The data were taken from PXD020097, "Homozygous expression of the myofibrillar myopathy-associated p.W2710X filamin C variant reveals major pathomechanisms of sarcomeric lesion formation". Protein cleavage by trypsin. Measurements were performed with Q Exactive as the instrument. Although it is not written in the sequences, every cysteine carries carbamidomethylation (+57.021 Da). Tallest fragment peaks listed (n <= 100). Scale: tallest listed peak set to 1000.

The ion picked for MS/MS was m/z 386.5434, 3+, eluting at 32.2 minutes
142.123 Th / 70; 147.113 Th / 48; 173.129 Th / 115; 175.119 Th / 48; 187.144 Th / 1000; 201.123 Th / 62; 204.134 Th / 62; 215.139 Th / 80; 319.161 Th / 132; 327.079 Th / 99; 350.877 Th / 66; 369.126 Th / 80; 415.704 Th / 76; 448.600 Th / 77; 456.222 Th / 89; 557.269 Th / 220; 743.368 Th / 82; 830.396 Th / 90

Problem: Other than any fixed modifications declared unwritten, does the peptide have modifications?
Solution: Yes, modified as follows: deamidation on N9.

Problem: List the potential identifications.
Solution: {"TILSSVTHN[+0.9840]GK": "99%"}

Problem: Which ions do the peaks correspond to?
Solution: 147.113 y(1) | 173.129 int. LS-CO | 187.144 a(2) | 201.123 int. LS | 204.134 y(2) | 215.139 b(2) | 319.161 y(3) | 415.704 y(8)(2+) | 456.222 y(4) | 557.269 y(5) | 743.368 y(7) | 830.396 y(8)

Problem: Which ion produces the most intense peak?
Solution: What appears at m/z 187.144 is a(2), namely the first 2 residues (TI), charge 1+, minus CO.

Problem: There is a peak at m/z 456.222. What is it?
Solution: The annotation at m/z 456.222 is y(4), which stands for the last 4 residues (HNGK), charge 1+.

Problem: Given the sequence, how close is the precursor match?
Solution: By calculation the m/z is 386.5435, which means an error of -0.4 ppm.